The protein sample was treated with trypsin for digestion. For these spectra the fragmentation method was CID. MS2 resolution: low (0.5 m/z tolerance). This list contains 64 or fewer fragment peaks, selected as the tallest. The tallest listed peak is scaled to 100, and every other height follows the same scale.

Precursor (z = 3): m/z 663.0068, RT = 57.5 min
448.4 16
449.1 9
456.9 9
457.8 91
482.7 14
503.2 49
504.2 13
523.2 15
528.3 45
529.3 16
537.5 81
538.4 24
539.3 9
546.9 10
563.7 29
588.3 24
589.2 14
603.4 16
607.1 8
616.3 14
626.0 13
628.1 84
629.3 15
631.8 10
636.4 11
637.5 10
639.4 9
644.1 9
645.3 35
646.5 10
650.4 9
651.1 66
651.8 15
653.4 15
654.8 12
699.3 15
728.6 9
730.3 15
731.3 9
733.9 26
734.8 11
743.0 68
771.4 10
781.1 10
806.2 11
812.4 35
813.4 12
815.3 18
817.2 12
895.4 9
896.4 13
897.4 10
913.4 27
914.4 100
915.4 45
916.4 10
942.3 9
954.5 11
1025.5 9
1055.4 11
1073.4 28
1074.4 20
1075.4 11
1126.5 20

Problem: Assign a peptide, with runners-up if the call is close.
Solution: EHLGYVLTC(cam)PSNLGTGLR, probability 0.99

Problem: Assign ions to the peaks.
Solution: 503.2 [y5], 616.3 [y6], 730.3 [y7], 817.2 [y8], 914.4 [y9], 457.8 [y9^2], 588.3 [y11^2], 645.3 [y12^2], 699.3 [b6], 812.4 [b7], 913.4 [b8], 1073.4 [b9], 743.0 [b13^2], 771.4 [b14^2], 895.4 [b8-H2O], 528.3 [b9-H2O^2], 537.5 [b9^2 or y10^2], 504.2 [y5 13C], 731.3 [y7 13C], 813.4 [b7 13C], 915.4 [y9 13C]

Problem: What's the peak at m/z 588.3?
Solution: The peak at m/z 588.3 is the ion y11^2, which here means the last 11 residues (TCPSNLGTGLR), charge 2+.

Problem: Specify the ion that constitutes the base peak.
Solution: The peak at m/z 914.4 is the ion y9, which here means the last 9 residues (PSNLGTGLR), charge 1+.

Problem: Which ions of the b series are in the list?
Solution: b6, b7, b8, b9, b13 and b14.

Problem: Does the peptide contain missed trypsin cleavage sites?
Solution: No missed cleavages.